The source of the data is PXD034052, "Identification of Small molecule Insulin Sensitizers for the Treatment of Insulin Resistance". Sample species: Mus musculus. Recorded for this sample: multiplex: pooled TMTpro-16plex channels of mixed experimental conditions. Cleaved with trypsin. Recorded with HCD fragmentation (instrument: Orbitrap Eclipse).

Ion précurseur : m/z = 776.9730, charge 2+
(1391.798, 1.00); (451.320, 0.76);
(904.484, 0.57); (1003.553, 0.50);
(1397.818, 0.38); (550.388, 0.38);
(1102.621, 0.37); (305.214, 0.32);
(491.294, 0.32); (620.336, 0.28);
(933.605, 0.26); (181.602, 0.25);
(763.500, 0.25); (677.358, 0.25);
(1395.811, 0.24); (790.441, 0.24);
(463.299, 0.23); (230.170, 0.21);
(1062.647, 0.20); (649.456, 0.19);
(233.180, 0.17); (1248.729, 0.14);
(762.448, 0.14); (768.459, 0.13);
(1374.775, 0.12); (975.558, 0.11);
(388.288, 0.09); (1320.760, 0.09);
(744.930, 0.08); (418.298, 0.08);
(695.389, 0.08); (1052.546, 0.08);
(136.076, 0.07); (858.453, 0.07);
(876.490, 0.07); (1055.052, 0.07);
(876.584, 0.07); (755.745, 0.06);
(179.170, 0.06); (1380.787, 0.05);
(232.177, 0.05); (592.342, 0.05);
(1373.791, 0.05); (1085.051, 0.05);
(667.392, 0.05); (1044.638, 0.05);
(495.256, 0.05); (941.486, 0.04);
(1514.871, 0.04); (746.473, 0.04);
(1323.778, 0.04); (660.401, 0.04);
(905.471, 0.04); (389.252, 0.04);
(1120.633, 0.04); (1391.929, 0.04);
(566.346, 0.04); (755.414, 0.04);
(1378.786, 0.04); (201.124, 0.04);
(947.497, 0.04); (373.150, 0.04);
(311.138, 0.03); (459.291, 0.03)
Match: [TMTpro]-WEGLNVVK[TMTpro]
Chance of being right: 99%
Other possibilities: none close
Chemical formula: C60[13C]14H119N13[15N]4O18 | Precursor error: +2.9 ppm | Matched intensity: 57% | Bond coverage: 7 of 7 | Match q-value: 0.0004 | Observed mass: 1551.931 Da | Specificity: one end was not made by the enzyme
Fragment ions: y1 451.320; b5 904.484; b6 1003.553; y2 550.388; b7 1102.621; intact tag 305.214; b1 491.294; b2 620.336; y6 933.605; y4 763.500; b3 677.358; b4 790.441; a1 463.299; y7 1062.647; y3 649.456; a4 762.448; prec-NH3(2+) 768.459; a6 975.558; a5 876.490; y5 876.584; a2 592.342; y7-H2O 1044.638; y4-NH3 746.473